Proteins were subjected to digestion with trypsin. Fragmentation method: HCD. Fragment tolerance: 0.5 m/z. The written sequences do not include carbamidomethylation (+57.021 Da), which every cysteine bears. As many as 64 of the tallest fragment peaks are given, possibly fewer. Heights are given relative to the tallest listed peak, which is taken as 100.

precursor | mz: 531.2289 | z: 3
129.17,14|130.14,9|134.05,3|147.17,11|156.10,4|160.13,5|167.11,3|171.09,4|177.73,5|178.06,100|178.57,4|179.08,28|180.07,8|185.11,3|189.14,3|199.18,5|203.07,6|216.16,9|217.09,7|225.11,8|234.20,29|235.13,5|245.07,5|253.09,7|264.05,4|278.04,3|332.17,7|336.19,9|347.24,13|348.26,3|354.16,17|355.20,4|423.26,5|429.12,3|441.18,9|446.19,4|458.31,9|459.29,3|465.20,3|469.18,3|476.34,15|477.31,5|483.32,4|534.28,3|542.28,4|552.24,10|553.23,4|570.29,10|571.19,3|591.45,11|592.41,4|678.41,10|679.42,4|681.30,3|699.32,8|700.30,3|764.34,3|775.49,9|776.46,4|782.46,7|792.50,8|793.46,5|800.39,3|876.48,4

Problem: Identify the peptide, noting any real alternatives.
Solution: TDHSEETNSDELSK 99%

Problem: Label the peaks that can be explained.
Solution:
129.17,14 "y1-H2O"|130.14,9 "unassigned"|134.05,3 "unassigned"|147.17,11 "y1"|156.10,4 "unassigned"|160.13,5 "unassigned"|167.11,3 "unassigned"|171.09,4 "unassigned"|177.73,5 "unassigned"|178.06,100 "b3++"|178.57,4 "unassigned"|179.08,28 "unassigned"|180.07,8 "unassigned"|185.11,3 "unassigned"|189.14,3 "a2"|199.18,5 "unassigned"|203.07,6 "unassigned"|216.16,9 "y2-H2O"|217.09,7 "unassigned"|225.11,8 "unassigned"|234.20,29 "y2"|235.13,5 "unassigned"|245.07,5 "unassigned"|253.09,7 "unassigned"|264.05,4 "unassigned"|278.04,3 "unassigned"|332.17,7 "unassigned"|336.19,9 "b3-H2O"|347.24,13 "y3"|348.26,3 "unassigned"|354.16,17 "b3"|355.20,4 "b3 iso1"|423.26,5 "b4-H2O"|429.12,3 "unassigned"|441.18,9 "b4"|446.19,4 "unassigned"|458.31,9 "unassigned"|459.29,3 "unassigned"|465.20,3 "unassigned"|469.18,3 "unassigned"|476.34,15 "y4"|477.31,5 "y4 iso1"|483.32,4 "unassigned"|534.28,3 "unassigned"|542.28,4 "unassigned"|552.24,10 "b5-H2O"|553.23,4 "b5-H2O iso1"|570.29,10 "b5"|571.19,3 "b5 iso1"|591.45,11 "y5"|592.41,4 "y5 iso1"|678.41,10 "y6"|679.42,4 "y6 iso1"|681.30,3 "b6-H2O"|699.32,8 "b6"|700.30,3 "b6 iso1"|764.34,3 "unassigned"|775.49,9 "unassigned"|776.46,4 "unassigned"|782.46,7 "unassigned"|792.50,8 "y7"|793.46,5 "y7 iso1"|800.39,3 "b7"|876.48,4 "unassigned"

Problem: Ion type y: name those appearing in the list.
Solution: y1, y2, y3, y4, y5, y6 and y7.

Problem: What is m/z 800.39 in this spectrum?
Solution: mz=800.39; ion=b7; description=the first 7 residues (TDHSEET), charge 1+

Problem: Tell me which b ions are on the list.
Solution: b3, b4, b5, b6 and b7.

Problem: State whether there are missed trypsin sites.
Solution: None.